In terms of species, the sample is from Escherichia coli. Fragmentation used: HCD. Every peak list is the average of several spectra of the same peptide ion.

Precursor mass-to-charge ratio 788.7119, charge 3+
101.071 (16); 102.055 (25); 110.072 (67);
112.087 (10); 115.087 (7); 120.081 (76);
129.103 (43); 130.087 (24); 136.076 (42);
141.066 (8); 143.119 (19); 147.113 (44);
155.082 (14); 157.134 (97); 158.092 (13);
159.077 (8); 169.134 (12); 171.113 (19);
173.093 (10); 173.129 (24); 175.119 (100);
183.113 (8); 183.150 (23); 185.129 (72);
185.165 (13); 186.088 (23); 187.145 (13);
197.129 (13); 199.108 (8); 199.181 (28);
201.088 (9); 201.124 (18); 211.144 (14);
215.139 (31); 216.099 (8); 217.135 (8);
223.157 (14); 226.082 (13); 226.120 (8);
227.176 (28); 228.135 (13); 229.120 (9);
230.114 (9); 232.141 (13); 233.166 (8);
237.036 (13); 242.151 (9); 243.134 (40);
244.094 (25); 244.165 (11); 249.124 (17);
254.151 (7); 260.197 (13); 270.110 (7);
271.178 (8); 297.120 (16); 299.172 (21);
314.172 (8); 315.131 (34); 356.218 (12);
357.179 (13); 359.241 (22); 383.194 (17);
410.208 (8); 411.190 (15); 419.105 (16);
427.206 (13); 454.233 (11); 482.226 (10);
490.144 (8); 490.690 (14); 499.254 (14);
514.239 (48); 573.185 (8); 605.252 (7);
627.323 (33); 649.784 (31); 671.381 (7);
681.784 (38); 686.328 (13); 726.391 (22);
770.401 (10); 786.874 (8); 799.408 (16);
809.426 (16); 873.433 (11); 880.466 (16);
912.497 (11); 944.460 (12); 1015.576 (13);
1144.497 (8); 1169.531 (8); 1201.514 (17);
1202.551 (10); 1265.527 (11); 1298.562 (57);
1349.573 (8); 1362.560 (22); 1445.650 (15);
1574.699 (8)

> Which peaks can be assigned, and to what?
y_1 +R 175.119; y_3 +HD 427.206; y_4 +S 514.239; y_5 +I 627.323; y_6 +V 726.391; y_7 +M[+15.9949] 873.433; y_8 +A 944.460; b_2 +AL 185.129; b_3 +E 314.172; b_5 +NA 499.254; y_1-17 158.092; y_7-64 809.426; y_8-64 880.466; y_10-64 1202.551; b_4-18 410.208; b_4-17 411.190; b_5-17 482.226; a_2 157.134; int ENA-18 297.120; int NAL 299.172; int ENA 315.131; int LLE 356.218; int LEN 357.179; imm(E) 102.055; imm(H) 110.072; imm(R-17) 112.087; imm(F) 120.081

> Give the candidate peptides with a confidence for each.
ALENALLEFPGC[+162.0528]AM[+15.9949]VISHDR, probability 0.99

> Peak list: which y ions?
y1, y3, y4, y5, y6, y7 and y8.

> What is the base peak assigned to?
m/z 175.119 corresponds to y_1, i.e. the last residue (R), charge 1+.

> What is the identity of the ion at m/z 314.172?
m/z 314.172 is due to b_3, that is, the first 3 residues (ALE), charge 1+.

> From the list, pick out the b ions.
b2, b3 and b5.